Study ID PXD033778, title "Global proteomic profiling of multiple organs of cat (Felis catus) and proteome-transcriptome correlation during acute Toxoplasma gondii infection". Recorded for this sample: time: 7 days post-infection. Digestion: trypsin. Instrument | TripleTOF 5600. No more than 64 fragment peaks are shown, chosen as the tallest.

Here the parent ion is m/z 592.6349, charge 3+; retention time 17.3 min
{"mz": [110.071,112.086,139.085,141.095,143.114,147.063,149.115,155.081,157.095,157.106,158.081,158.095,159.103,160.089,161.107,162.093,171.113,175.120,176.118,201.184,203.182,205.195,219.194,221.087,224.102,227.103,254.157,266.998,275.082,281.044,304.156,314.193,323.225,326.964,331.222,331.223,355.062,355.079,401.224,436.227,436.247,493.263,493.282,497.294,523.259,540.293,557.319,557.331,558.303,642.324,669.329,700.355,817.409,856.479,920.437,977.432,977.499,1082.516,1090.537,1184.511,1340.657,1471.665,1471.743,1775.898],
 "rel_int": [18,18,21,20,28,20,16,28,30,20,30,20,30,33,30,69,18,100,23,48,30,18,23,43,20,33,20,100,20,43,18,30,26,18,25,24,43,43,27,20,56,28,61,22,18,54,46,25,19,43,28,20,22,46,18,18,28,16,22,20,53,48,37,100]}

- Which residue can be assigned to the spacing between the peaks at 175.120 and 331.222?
  The difference is 156.102, which corresponds to arginine (R), residue mass 156.101.

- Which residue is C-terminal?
  The residue is arginine (R).

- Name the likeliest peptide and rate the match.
  [iTRAQ8plex]-MGPSGGEGLEPERR (0.99)

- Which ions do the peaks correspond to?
  - imm(R-17), 112.086
- y1-17, 158.095
- y1, 175.120
- y2-17, 314.193
- y2, 331.222
- b1, 436.247
- y8^2, 493.263
- b2, 493.282
- y4-17, 540.293
- y4, 557.319
- y12^2, 642.324
- y5-17, 669.329
- y7, 856.479
- b7, 920.437
- y10-17, 1082.516
- b9, 1090.537
- y13, 1340.657